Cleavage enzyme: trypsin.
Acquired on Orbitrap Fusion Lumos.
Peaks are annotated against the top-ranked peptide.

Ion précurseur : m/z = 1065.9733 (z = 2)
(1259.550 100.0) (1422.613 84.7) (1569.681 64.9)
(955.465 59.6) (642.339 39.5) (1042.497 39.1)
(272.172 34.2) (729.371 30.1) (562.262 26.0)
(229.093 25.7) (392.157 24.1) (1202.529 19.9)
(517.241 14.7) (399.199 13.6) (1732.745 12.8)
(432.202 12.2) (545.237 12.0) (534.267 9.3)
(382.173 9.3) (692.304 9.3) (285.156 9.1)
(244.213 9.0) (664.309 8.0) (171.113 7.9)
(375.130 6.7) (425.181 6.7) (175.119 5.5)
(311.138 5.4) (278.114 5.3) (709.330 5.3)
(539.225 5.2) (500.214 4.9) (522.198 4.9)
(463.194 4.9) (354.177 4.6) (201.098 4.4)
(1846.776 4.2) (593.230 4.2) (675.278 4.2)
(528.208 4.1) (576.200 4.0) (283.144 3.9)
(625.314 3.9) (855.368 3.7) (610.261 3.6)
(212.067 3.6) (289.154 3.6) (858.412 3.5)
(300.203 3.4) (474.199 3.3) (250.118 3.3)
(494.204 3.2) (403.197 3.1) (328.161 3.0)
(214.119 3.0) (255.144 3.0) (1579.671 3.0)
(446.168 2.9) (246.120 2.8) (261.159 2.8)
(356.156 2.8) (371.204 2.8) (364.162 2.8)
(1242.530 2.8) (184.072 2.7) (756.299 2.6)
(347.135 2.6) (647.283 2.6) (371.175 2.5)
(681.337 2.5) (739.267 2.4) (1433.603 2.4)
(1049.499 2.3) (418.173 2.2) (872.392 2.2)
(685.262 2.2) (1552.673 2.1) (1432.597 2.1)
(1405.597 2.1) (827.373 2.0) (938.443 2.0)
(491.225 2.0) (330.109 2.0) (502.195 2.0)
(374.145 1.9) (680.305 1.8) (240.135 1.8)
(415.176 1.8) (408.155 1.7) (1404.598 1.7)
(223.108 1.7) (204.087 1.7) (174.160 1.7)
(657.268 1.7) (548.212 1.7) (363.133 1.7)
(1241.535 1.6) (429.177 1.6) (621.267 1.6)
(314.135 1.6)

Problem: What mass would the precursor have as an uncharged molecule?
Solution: Result 2129.932 Da; calc: (m/z − 1.00728) × 2.

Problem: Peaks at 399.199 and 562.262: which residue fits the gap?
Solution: A difference of 163.063 is observed; it matches tyrosine (Y), residue mass 163.063.

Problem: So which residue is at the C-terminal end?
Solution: Arginine, symbol R.

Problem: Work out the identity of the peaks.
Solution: b2 at 171.113, y1 at 175.119, internal NN-28 at 201.098, internal VN at 214.119, internal NN at 229.093, internal NY-28 at 250.118, y2-17 at 255.144, y2 at 272.172, internal NY at 278.114, internal YF-28 at 283.144, b3 at 285.156, internal YF at 311.138, internal SPE at 314.135, internal VNN at 328.161, internal PLC[Carbamidomethyl] at 371.175, a4 at 371.204, b4-17 at 382.173, internal NNY at 392.157, b4 at 399.199, y3-17 at 415.176, internal NYF at 425.181, y3 at 432.202, internal YFY at 474.199, internal VNNY at 491.225, a5 at 534.267, internal NNYF at 539.225, b5-17 at 545.237, b5 at 562.262, y11-18(2+) at 621.267, y5-17 at 625.314, y5 at 642.339, a6 at 681.337, b6-17 at 692.304, b6 at 709.330, y6 at 729.371, b7-17 at 855.368, y7 at 858.412, b7 at 872.392, y8-17 at 938.443, y8 at 955.465, y9 at 1042.497, y10 at 1202.529, y11-18 at 1241.535, y11-17 at 1242.530, y11 at 1259.550, y12-18 at 1404.598, y12-17 at 1405.597, y12 at 1422.613, y13 at 1569.681, y14 at 1732.745, y15 at 1846.776

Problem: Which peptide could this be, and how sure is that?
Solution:
1. AVNNYFYGC[Carbamidomethyl]SPESPLC[Carbamidomethyl]PR	confident

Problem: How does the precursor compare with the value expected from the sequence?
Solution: From the calculated m/z, 1065.9722, an error of +1.0 ppm follows.

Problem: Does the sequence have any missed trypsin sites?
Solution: None present.